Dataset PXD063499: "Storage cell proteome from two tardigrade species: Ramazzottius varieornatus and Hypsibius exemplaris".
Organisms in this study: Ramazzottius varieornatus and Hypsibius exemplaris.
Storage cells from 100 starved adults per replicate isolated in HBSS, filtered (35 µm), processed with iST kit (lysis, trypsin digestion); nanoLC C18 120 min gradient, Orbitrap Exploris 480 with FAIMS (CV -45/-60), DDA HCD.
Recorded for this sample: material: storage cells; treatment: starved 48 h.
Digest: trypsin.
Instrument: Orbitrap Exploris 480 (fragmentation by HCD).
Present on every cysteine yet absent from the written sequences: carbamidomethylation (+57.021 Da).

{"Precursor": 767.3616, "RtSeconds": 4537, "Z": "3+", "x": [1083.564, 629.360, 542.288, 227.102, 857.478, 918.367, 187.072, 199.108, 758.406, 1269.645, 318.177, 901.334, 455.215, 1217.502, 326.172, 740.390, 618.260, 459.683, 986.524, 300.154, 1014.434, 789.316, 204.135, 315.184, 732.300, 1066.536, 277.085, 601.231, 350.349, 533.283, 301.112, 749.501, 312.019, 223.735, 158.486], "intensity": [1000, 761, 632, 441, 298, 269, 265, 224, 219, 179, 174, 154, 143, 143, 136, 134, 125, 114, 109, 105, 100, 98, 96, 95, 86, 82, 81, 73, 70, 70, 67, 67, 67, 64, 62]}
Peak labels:
m/z 187.072: int(GE)
m/z 199.108: int(PT)
m/z 204.135: y2
m/z 227.102: int(EP)
m/z 277.085: b2
m/z 300.154: int(GEL)
m/z 301.112: int(ENG)
m/z 315.184: y6^2+
m/z 318.177: y3
m/z 326.172: int(PEV)
m/z 455.215: int(EPEV)
m/z 533.283: y10-H2O^2+
m/z 542.288: y10^2+
m/z 601.231: b6-NH3
m/z 618.260: b6
m/z 629.360: y6
m/z 732.300: b7
m/z 740.390: y7-H2O
m/z 758.406: y7
m/z 789.316: b8
m/z 857.478: y8
m/z 901.334: b9-NH3
m/z 918.367: b9
m/z 986.524: y9
m/z 1014.434: b10-NH3
m/z 1066.536: y10-NH3
m/z 1083.564: y10
m/z 1217.502: b12
m/z 1269.645: y12
Hits: {"M[+15.9949]ENGGLNGELGEPEVEPTINGK": "99%"}
Modified residues: oxidation on M1
Chemical formula: C95H154N26O38S
Precursor mass error: -0.4 ppm
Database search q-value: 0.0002
Protein: Serine/threonine-protein phosphatase 4 regulatory subunit 2 (RvY_17823-1, A0A1D1W3I9)
Neutral mass: 2299.063 Da
Stretches of unproven order: M1-E2, N3-L6, G11-E12, P17-I19, G21-K22